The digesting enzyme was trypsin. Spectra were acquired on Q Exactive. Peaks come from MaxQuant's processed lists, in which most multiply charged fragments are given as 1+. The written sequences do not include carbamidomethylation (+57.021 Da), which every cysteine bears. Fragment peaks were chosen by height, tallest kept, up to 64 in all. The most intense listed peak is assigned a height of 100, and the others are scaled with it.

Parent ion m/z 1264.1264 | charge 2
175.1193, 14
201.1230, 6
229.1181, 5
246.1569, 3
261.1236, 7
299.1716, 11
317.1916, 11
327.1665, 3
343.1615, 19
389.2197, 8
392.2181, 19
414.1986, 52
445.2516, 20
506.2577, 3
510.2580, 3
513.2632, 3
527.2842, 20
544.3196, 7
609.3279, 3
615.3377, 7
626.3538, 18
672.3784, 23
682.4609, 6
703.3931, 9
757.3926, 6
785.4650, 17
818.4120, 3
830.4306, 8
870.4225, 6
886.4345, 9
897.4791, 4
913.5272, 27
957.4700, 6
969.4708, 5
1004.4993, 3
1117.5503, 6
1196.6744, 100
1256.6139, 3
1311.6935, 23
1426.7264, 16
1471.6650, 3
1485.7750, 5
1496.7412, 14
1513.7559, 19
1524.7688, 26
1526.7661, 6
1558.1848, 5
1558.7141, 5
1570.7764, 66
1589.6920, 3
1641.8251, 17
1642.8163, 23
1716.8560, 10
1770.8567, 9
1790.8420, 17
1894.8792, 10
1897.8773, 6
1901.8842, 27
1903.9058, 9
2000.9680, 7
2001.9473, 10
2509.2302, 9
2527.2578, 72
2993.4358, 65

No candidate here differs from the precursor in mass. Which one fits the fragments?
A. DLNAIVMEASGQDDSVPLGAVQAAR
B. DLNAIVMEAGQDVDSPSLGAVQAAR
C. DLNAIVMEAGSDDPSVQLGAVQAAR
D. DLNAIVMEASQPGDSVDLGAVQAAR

Answer: C (DLNAIVMEAGSDDPSVQLGAVQAAR). Ion types: b and y; matched: 21 for A, 23 for B, 25 for C and 20 for D.

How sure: 0.99
What each peak is: 175.1193 is y1, 201.1230 is a2, 229.1181 is b2, 246.1569 is y2, 299.1716 is LNA internal, 317.1916 is y3, 343.1615 is b3, 414.1986 is b4, 445.2516 is y4, 510.2580 is b5-NH3, 527.2842 is b5, 544.3196 is y5, 609.3279 is b6-NH3, 626.3538 is b6, 672.3784 is y7, 757.3926 is b7, 785.4650 is y8, 886.4345 is b8, 913.5272 is y9, 957.4700 is b9, 1196.6744 is y12, 1311.6935 is y13, 1426.7264 is y14, 1496.7412 is y15-NH3, 1513.7559 is y15, 1570.7764 is y16, 1641.8251 is y17, 1642.8163 is y17 isotope, 1770.8567 is y18, 1894.8792 is b19-H2O, 1901.8842 is y19, 2000.9680 is y20, 2527.2578 is precursor